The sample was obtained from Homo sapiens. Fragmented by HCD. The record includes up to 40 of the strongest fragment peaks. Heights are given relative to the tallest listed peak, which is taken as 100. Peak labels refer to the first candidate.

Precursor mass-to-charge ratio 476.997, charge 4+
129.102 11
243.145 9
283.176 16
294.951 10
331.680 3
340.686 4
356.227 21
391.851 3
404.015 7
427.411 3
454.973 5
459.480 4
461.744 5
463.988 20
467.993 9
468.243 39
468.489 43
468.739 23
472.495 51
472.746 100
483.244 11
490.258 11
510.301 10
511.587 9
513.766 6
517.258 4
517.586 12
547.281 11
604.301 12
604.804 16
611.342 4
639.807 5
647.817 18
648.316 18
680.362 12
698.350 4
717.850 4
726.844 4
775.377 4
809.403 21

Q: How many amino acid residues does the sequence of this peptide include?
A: Residue count: 17.

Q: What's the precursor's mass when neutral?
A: 1903.959 Da, the result of (m/z minus 1.00728) times 4.

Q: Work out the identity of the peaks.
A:
680.362 → y5
340.686 → y5²⁺
809.403 → y6 +E
461.744 → y7²⁺ +L
490.258 → y8²⁺ +G
547.281 → y9²⁺ +N
604.301 → y10²⁺ +N
647.817 → y11²⁺ +S
698.350 → y12²⁺ +T
726.844 → y13²⁺ +G
775.377 → y14²⁺ +P
517.258 → y14³⁺
243.145 → b2 +NK
356.227 → b3 +I
510.301 → b5 +PG
611.342 → b6 +T
129.102 → y1-H2O
331.680 → y5-H2O²⁺
717.850 → y13-H2O²⁺
483.244 → b10-H2O²⁺
604.804 → b12-NH3²⁺
472.495 → parent-H2O⁴⁺
472.746 → parent-NH3⁴⁺
648.316 → y11²⁺ iso1

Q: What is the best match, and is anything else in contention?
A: NKIPGTSNNGLEEEFKK
Certainty: very high
Other candidates: -

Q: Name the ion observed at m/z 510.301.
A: At m/z 510.301 the ion is b5, which denotes the first 5 residues (NKIPG), charge 1+.

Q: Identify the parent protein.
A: Receptor-type tyrosine-protein phosphatase alpha (PTPRA, P18433), residues 523 to 539.

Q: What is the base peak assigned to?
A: The peak at m/z 472.746 belongs to parent-NH3⁴⁺, i.e. the whole peptide after loss of ammonia.

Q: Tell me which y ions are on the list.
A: y5, y6, y7, y8, y9, y10, y11, y12, y13 and y14.